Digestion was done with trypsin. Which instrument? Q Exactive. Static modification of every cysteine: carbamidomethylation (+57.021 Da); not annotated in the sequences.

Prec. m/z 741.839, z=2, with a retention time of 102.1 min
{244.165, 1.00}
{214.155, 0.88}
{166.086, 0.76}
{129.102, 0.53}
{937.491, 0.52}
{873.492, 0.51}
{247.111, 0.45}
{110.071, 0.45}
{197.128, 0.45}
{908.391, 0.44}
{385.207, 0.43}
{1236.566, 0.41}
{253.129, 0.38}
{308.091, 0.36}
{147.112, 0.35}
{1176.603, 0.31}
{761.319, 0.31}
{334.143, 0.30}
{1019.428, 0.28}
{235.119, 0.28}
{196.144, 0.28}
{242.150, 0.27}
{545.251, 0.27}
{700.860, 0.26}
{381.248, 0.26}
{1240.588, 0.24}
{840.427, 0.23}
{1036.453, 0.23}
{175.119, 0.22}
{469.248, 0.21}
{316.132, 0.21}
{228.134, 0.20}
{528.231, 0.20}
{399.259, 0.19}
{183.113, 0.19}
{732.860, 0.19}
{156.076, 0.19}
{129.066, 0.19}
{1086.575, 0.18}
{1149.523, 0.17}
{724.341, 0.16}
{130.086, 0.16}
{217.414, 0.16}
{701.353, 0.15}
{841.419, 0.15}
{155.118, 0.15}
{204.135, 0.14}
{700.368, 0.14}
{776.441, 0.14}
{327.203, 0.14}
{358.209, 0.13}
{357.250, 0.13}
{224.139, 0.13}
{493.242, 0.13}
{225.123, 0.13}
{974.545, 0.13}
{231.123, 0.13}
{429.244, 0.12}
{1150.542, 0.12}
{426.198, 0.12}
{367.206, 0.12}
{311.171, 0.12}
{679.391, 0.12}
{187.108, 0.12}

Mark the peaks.
m/z 147.112: y1
m/z 545.251: y4
m/z 761.319: y6
m/z 908.391: y7
m/z 1036.453: y8
m/z 1149.523: y9
m/z 1236.566: y10
m/z 247.111: b2
m/z 334.143: b3
m/z 129.102: y1-H2O
m/z 130.086: y1-NH3
m/z 367.206: y3-H2O
m/z 1019.428: y8-NH3
m/z 183.113: b2-CH4SO
m/z 316.132: b3-H2O
m/z 110.071: immonium H

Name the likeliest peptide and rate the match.
VM[Oxidation]SLQFSECHTK
Certainty: 0.99

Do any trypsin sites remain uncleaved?
Missed cleavages: none.

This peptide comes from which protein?
Ras GTPase-activating protein-binding protein 2 isoform X1 (g3bp2a, A0AC58J3I1), residues 65 to 76 (not unique: other genes encoding it, 1).

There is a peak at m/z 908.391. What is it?
The peak at m/z 908.391 comes from y7, that is, the last 7 residues (FSECHTK), charge 1+.